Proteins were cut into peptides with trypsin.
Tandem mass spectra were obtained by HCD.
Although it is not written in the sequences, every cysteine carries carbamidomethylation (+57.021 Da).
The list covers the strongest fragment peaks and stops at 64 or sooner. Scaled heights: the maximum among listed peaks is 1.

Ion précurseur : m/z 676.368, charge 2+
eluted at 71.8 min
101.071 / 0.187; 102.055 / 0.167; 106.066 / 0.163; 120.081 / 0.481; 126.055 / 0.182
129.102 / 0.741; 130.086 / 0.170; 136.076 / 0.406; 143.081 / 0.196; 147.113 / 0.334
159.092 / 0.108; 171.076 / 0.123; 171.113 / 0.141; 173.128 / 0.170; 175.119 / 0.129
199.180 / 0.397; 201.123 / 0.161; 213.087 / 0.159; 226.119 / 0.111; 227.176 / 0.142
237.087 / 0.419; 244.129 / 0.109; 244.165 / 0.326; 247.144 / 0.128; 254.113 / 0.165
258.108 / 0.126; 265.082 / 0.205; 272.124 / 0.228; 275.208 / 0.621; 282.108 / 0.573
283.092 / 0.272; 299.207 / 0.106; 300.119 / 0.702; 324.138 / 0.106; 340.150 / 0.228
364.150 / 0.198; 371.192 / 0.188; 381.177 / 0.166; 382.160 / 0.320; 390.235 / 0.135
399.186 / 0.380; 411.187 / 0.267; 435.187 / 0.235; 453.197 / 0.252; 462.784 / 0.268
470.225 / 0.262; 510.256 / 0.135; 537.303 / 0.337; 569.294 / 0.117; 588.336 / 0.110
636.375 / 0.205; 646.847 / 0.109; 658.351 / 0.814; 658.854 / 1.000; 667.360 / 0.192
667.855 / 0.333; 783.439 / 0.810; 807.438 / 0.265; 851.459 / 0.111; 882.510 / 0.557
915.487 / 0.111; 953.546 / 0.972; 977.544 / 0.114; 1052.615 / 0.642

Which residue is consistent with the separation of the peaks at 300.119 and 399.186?
Measured gap 99.067 versus residue mass 99.068: a match to valine (V).

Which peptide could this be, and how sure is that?
[+42.0106]-QEVAVFVFDKK
Confidence: 0.99

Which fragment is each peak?
- immonium Q, 101.071
- immonium E, 102.055
- immonium F, 120.081
- y1-H2O, 129.102
- y1-NH3, 130.086
- a1, 143.081
- y1, 147.113
- b1, 171.076
- int. VA, 171.113
- int. DK, 244.129
- int. VF, 247.144
- a2, 272.124
- y2, 275.208
- b2-H2O, 282.108
- b2-NH3, 283.092
- b2, 300.119
- a3, 371.192
- b3-H2O, 381.177
- b3-NH3, 382.160
- y3, 390.235
- b3, 399.186
- b4-NH3, 453.197
- b4, 470.225
- y4, 537.303
- b5, 569.294
- y5, 636.375
- p-H2O^2+, 667.360
- p-NH3^2+, 667.855
- y6, 783.439
- y7, 882.510
- y8, 953.546
- y9, 1052.615